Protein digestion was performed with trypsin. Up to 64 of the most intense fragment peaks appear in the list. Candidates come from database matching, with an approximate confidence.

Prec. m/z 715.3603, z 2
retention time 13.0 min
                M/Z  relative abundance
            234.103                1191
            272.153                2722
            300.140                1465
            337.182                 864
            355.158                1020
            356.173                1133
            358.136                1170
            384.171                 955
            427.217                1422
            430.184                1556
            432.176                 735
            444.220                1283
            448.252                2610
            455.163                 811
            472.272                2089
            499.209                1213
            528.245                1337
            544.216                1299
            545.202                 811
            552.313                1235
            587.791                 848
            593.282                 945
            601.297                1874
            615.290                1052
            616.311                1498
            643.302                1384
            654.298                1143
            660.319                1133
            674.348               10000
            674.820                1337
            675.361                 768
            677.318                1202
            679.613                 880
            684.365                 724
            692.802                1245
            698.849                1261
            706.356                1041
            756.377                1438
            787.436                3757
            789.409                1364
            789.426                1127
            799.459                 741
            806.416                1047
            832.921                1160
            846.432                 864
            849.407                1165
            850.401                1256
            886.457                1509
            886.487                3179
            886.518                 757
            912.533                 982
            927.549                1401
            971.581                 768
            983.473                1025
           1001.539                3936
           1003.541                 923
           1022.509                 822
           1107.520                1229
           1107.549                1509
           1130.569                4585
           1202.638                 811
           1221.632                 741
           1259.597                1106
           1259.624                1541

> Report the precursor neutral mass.
1428.706 Da [(m/z − 1.00728) × 2].

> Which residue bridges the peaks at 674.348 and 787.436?
The gap equals 113.088 and corresponds to leucine or isoleucine (L/I), which has a residue mass of 113.084.

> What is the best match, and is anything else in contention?
[Carbamidomethyl]-LEEDVLPEMGIK
Reliability: 85%

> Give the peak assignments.
674.348: y6
1130.569: y10
1001.539: y9
787.436: y7
448.252: y4
1259.624: y11
756.377: b6
643.302: b5
528.245: int PEMGI
544.216: b4
706.356: p-H2O++
886.518: y8

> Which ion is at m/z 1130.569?
m/z 1130.569 is assigned as y10, that is, the last 10 residues (EDVLPEMGIK), charge 1+.